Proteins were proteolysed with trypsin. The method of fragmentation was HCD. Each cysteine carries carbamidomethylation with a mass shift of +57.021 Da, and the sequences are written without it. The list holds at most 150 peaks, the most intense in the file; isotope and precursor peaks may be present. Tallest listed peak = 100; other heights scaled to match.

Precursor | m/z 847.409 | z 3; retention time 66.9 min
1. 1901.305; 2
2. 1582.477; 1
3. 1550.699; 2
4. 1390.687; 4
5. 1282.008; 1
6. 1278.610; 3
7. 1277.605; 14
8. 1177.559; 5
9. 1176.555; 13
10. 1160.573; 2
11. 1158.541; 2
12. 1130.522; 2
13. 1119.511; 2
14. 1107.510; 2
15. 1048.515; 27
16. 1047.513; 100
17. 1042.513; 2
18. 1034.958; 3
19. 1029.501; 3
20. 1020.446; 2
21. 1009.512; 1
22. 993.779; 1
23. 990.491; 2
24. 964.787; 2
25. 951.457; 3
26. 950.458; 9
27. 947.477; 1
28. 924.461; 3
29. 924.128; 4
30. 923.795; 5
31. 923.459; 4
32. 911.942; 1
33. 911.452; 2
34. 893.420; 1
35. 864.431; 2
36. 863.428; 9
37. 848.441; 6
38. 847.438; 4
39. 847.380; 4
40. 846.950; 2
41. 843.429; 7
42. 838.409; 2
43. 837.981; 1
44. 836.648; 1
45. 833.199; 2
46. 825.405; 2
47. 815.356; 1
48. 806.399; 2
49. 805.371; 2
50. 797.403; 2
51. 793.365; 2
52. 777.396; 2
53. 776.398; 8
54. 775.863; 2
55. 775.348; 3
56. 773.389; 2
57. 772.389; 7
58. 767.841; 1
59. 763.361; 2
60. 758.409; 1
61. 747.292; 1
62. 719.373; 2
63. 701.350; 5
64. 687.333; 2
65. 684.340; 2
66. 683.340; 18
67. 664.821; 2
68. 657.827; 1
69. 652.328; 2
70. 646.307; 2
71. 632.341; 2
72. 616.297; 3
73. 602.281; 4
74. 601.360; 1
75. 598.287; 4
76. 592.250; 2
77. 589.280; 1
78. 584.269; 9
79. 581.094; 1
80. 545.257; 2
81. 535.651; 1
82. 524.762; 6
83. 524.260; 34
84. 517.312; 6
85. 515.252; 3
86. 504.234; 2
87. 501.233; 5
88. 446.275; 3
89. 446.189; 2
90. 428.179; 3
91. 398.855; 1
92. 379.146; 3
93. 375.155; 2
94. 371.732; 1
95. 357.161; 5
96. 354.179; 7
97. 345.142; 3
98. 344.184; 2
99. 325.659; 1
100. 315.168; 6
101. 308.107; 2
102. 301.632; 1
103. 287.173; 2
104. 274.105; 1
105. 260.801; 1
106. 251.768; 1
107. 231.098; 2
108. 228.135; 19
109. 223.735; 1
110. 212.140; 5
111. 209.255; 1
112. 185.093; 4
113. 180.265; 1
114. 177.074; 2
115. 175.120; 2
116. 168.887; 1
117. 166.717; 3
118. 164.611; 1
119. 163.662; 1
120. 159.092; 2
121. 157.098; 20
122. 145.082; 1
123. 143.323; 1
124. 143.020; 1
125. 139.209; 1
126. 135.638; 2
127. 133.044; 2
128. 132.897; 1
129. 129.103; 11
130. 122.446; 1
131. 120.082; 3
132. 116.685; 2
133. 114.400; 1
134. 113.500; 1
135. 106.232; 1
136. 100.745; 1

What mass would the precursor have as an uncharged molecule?
Mass (neutral) 2539.205 Da, computed as (m/z − 1.00728) × 3.

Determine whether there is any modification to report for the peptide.
Yes, it bears carbamylation on the N-terminus.

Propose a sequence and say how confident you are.
- [+43.0058]-LASGETVAAFCLTEPSSGSDAASIR	0.99

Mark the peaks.
imm. F at 120.082 | a1 at 129.103 | imm. C(cam) at 133.044 | b1 at 157.098 | y1 at 175.120 | int. PS at 185.093 | b2 at 228.135 | int. ET at 231.098 | int. SGE at 274.105 | a3 at 287.173 | int. FC at 308.107 | b3 at 315.168 | int. LTE at 344.184 | int. ASGE at 345.142 | b4-H2O at 354.179 | int. SGET at 375.155 | int. AFC at 379.146 | y4 at 446.275 | b5 at 501.233 | y11-H2O^2+ at 515.252 | y5 at 517.312 | y11^2+ at 524.260 | y11^2+ M+1 at 524.762 | b6-H2O at 584.269 | b6 at 602.281 | y6 at 632.341 | b7-H2O at 683.340 | b7-H2O M+1 at 684.340 | y14-NH3^2+ at 687.333 | b7 at 701.350 | y7 at 719.373 | b8 at 772.389 | b8 M+1 at 773.389 | y15^2+ at 775.863 | y8 at 776.398 | y8 M+1 at 777.396 | b9 at 843.429 | y9 at 863.428 | y9 M+1 at 864.431 | y10 at 950.458 | y10 M+1 at 951.457 | b10 at 990.491 | y11-H2O at 1029.501 | y11 at 1047.513 | y11 M+1 at 1048.515 | y12-H2O at 1158.541 | y12 at 1176.555 | y12 M+1 at 1177.559 | y13 at 1277.605 | y13 M+1 at 1278.610 | y14 at 1390.687